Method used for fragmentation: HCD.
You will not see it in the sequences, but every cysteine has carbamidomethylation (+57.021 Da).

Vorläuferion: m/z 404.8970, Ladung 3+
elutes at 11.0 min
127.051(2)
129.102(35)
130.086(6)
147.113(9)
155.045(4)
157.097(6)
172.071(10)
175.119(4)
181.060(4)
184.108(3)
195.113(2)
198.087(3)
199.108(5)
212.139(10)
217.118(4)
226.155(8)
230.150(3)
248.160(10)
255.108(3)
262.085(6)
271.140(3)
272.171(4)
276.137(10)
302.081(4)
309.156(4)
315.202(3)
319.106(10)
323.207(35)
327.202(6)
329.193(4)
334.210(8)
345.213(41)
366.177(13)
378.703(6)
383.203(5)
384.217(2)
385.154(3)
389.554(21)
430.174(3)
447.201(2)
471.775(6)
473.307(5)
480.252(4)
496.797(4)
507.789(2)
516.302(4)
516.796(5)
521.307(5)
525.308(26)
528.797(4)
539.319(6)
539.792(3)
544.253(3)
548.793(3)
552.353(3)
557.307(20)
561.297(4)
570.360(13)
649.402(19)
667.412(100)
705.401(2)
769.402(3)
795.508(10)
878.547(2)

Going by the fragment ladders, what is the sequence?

From precursor m/z 404.8970 and charge 3+, the neutral mass comes to 1211.669 Da.

Reading from the C-terminal end, the y series starts at water plus a proton (19.018):
y1 147.113: +128.095 = K
y2 248.160: +101.047 = T
y3 345.213: +97.053 = P
y4 473.307: +128.094 = K
y5 570.360: +97.053 = P
y6 667.412: +97.052 = P
y7 795.508: +128.096 = K
Gap from the last y ion to MH+: 417.17 = unidentified residues

b ladder from the N-terminus, baseline proton = 1.007:
b? 157.097: +156.090 = a gap consistent with R, or G + V
b? 271.140: +114.043 = N

From b 271.140, y 795.508 and the neutral mass: 147.04 = M(+15.99)

Putting the steps together: (156.090 Da)NM[+15.9949]KPPKPTK. This is not a full sequence.

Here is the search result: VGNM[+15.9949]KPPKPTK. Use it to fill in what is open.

VG accounts for the 156.090 gap (calc. 156.090).
The whole peptide comes to 1211.670 Da, against 1211.669 measured.

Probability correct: 0.99
Interpreted peaks: y1 147.113, y2 248.160, y3 345.213, y4 473.307, y5 570.360, y6 667.412, y6++ 334.210, y7 795.508, y8++ 471.775, y9++ 528.797, y10++ 557.307, b2 157.097, b3 271.140, y1-NH3 130.086, y2-H2O 230.150, y3-H2O 327.202, y5-H2O 552.353, y6-H2O 649.402, y8-CH4SO 878.547, y9-CH4SO++ 496.797, y10-CH4SO++ 525.308, y10-NH3++ 548.793, a2 129.102, internal GN 172.071, internal PP 195.113, internal PT 199.108, internal KP 226.155, internal NM[+15.9949] 262.085, internal M[+15.9949]K 276.137, internal GNM[+15.9949] 319.106, internal KPP 323.207, internal GNM[+15.9949]K 447.201, internal PPKPT 521.307